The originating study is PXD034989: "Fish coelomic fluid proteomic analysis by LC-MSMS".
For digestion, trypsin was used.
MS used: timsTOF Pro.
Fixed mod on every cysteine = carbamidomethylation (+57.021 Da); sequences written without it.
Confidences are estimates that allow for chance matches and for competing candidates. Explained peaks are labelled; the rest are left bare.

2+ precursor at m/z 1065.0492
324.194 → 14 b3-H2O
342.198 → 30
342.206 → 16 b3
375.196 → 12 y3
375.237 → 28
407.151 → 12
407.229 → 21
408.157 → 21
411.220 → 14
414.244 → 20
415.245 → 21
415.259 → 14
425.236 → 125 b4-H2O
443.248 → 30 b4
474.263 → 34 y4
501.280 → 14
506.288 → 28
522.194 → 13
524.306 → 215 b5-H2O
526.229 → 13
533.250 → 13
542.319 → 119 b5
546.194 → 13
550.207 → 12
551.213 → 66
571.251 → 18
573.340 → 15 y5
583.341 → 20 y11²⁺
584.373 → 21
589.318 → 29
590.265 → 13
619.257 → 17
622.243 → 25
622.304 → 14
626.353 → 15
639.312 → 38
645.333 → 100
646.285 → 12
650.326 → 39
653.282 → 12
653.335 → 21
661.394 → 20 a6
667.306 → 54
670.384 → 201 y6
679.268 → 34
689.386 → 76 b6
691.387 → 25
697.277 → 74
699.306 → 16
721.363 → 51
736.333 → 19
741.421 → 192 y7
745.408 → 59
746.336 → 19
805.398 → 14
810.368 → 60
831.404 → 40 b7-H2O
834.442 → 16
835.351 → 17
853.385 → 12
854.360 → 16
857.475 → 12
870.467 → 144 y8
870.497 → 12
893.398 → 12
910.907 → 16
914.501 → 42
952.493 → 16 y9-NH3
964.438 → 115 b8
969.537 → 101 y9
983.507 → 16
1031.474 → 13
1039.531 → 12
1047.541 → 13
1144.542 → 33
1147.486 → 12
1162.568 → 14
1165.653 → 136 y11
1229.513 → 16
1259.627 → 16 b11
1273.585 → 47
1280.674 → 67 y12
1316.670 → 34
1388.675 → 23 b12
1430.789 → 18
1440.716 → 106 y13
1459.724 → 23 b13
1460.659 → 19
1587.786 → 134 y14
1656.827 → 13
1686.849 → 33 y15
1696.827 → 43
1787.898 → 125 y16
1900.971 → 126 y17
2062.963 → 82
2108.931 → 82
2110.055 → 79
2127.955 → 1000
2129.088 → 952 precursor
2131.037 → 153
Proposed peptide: EVLTVFCDPVVEAPVVAER
Reliability: almost certain, 99%
Modified residues: only the fixed ones | Calculated monoisotopic mass: 2128.0874 Da | Bond coverage: 14 of 18 | Protein: Kininogen-1-like (LOC115158426, A0A674ER89) | Location: 145-163 | Residues whose order the peaks leave open: E1-V2, P9-V10, A17-R19
Looks chimeric with: YQDFLGEEYM[+15.9949]IAM[+15.9949]QSLR [z=2] - y3 at 375.237; y5 at 650.326; b5 at 667.306; y6 at 721.363; y9 at 1144.542; y10 at 1273.585